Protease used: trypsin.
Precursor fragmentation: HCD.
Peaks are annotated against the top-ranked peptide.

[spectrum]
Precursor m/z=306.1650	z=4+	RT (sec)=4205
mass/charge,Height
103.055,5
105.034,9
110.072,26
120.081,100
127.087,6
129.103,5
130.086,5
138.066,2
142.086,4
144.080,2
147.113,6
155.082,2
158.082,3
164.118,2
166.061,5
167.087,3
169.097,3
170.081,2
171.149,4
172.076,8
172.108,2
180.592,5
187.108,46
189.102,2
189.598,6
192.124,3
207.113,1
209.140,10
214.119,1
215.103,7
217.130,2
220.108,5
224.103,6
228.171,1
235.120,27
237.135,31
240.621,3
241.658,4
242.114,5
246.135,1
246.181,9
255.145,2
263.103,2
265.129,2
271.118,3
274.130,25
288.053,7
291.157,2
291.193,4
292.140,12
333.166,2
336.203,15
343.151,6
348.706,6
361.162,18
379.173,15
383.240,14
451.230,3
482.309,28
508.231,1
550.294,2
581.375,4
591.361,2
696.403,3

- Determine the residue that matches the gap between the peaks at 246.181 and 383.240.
  A gap of 137.059 fits histidine (H), residue mass 137.059.

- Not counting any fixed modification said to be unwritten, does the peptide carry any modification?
  No modification to report.

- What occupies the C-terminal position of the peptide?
  Lysine, symbol K.

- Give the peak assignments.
  Imm-H at 110.072 | Imm-F at 120.081 | int PG-28 at 127.087 | y1-18 at 129.103 | y1-17 at 130.086 | y1 at 147.113 | int PG at 155.082 | int DV-28 at 187.108 | y3(2+) at 192.124 | int VH-28 at 209.140 | int DV at 215.103 | int PGS-18 at 224.103 | y2-18 at 228.171 | b2 at 235.120 | int VH at 237.135 | y4(2+) at 241.658 | int PGS at 242.114 | y2 at 246.181 | int FD at 263.103 | b3-18 at 274.130 | y5(2+) at 291.193 | b3 at 292.140 | int VVH at 336.203 | y6(2+) at 348.706 | b4-18 at 361.162 | b4 at 379.173 | y3 at 383.240 | int DVVH at 451.230 | y4 at 482.309 | b5-18 at 508.231 | y5 at 581.375 | y6 at 696.403

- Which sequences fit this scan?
  - HPGSFDVVHVK (99%)

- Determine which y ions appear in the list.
  y1, y2, y3, y4, y5 and y6.

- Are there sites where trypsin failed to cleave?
  None were missed.

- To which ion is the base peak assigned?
  Assignment for m/z 120.081: Imm-F, i.e. the immonium ion of phenylalanine.

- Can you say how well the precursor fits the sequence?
  By calculation the m/z is 306.1648, which means an error of +0.6 ppm.